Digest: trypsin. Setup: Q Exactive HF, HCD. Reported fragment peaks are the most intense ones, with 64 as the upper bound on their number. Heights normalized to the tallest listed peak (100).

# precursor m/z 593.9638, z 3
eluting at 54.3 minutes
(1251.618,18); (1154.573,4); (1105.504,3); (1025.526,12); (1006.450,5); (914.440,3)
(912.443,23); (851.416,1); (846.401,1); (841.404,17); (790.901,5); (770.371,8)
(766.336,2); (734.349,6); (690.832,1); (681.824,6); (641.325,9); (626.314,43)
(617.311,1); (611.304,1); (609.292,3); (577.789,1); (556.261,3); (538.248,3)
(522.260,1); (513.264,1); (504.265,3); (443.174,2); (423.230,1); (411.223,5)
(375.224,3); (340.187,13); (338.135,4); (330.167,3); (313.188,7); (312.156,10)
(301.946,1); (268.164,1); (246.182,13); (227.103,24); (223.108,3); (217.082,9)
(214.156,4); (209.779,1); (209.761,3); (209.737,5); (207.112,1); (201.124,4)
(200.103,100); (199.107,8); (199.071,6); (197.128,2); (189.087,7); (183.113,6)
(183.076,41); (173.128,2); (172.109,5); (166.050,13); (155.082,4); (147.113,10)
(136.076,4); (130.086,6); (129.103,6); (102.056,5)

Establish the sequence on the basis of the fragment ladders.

The 3+ precursor ion, m/z 593.9638, has neutral mass 1778.870 Da.

y series, read from the C-terminus, starting from water plus a proton (19.018):
y1 147.113: +128.095 = K
y2 246.182: +99.069 = V
y3 375.224: +129.042 = E
y4 504.265: +129.041 = E
y5 641.325: +137.060 = H
y6 770.371: +129.046 = E
y7 841.404: +71.033 = A
y8 912.443: +71.039 = A
y9 1025.526: +113.083 = L/I
y10 1154.573: +129.047 = E
y11 1251.618: +97.045 = P
From the final y ion to the full peptide (MH+): 528.26 = a gap of unknown composition

b-ion series, N-terminus onward, starting at 1.007 (a proton):
b2 200.103: +199.096 = a gap, perhaps A + Q
b3 313.188: +113.085 = L/I
b? 626.314: +313.126 = a gap of unknown composition

Between the cleavages of b 313.188 and y 1251.618, by the precursor mass: 216.08 = a gap, perhaps D + T, or E + S

These steps get as far as {199.096}L{216.08}PELAAEHEEVK, leaving the gaps open. L is written for L/I.

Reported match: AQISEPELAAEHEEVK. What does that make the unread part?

AQ weighs 199.096, for the gap of 199.096.
SE weighs 216.075, for the gap of 216.08.
Peptide mass: 1778.869 Da (calculated).

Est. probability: 99%
Peak assignments:
imm. E 102.06
y1-H2O 129.10
y1-NH3 130.09
y1 147.11
a2 172.11
IS-CO internal 173.13
b2-NH3 183.08
IS-H2O internal 183.11
SE-CO internal 189.09
SE-H2O internal 199.07
EP-CO internal 199.11
b2 200.10
IS internal 201.12
SE internal 217.08
EP internal 227.10
y2 246.18
y5-H2O++ 312.16
b3 313.19
ISE internal 330.17
PEL internal 340.19
y3 375.22
PELA internal 411.22
SEPE internal 443.17
y4 504.27
y9++ 513.26
y10++ 577.79
b6-NH3 609.29
PELAAE internal 611.30
y11-H2O++ 617.31
b6 626.31
y5 641.33
y12-H2O++ 681.82
y12++ 690.83
y13++ 734.35
y6 770.37
y14++ 790.90
y7 841.40
y15-NH3++ 846.40
b8-NH3 851.42
y8 912.44
y9 1025.53
y10 1154.57
y11 1251.62